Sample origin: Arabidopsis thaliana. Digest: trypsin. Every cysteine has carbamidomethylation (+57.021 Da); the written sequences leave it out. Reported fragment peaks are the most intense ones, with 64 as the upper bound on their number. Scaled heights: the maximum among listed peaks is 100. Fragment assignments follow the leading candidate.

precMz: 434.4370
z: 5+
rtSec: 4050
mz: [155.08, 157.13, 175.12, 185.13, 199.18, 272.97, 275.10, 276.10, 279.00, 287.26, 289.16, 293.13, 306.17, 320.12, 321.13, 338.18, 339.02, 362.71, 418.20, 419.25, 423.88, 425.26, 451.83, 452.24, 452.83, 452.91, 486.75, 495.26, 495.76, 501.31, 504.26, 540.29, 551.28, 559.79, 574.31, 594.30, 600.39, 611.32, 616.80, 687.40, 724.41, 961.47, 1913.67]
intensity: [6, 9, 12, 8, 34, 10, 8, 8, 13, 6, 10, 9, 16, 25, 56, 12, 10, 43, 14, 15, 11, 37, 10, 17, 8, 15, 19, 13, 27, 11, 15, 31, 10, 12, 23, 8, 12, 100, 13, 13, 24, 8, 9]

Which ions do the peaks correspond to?
| m/z | ion |
|---|---|
| 175.12 | y1 |
| 425.26 | y3 |
| 540.29 | y4 |
| 611.32 | y5 |
| 306.17 | y5²⁺ |
| 724.41 | y6 |
| 362.71 | y6²⁺ |
| 419.25 | y7²⁺ |
| 338.18 | b3 |
| 574.31 | b5 |
| 687.40 | b6 |
| 452.24 | b8²⁺ |
| 495.76 | b9²⁺ |
| 559.79 | b10²⁺ |
| 616.80 | b11²⁺ |
| 594.30 | y5-NH3 |
| 486.75 | b9-H2O²⁺ |
| 551.28 | b10-NH3²⁺ |
| 157.13 | internal IA-CO |
| 185.13 | internal IA |

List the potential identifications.
LSHVHISESQNVIIADHIR
P(correct): 99%
Could also be: none close

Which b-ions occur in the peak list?
b3, b5, b6, b8, b9, b10 and b11.